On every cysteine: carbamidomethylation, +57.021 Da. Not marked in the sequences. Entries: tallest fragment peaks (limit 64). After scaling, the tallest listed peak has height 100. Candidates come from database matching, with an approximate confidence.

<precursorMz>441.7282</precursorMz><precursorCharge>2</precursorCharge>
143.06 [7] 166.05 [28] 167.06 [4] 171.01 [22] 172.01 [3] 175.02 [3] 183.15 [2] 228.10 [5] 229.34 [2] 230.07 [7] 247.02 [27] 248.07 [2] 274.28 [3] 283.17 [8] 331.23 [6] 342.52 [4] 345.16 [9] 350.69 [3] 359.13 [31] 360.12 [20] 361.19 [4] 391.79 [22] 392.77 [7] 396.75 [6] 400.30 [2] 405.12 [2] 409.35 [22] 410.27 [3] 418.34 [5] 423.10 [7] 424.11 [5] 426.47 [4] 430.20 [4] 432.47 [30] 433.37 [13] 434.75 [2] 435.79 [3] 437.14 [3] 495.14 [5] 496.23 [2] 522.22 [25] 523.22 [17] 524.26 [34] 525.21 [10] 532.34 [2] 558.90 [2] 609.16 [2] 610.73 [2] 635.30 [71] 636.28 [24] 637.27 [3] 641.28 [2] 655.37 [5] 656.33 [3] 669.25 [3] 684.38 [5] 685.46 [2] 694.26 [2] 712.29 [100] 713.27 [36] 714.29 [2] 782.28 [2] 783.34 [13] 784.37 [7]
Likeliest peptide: VAGMSYVR
Confidence: 0.99
Modifications: none
Formula: C38H63N11O11S
Calculated mass: 881.4429 Da
Mass error: -1.2 ppm
Backbone bonds with an ion: 7 of 7
From protein: Uncharacterized protein (CHLRE_10g420700v5, A8ICT4)
Observed mass: 881.442 Da
Assignments: a2 at 143.06, b2 at 171.01, y1 at 175.02, b3 at 228.10, y2 at 274.28, b4 at 359.13, parent-H2O^2 at 432.47, y3 at 437.14, y4 at 524.26, y4 isotope at 525.21, y5 at 655.37, y6-H2O at 694.26, y6 at 712.29, y6 isotope at 713.27, y7 at 783.34, y7 isotope at 784.37

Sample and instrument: Sampled organism(s): Chlamydomonas reinhardtii. The sample: run type: fraction series; strain: UTEX 2337 (cell wall-less); material: whole cells; extract: nuclear extract (CelLytic PN kit); method: size exclusion fractionation (BioSep-SEC-s4000), Orbitrap Fusion; fraction: 14. Enzyme: trypsin. Low-resolution MS/MS; allow 0.5 m/z on fragment masses.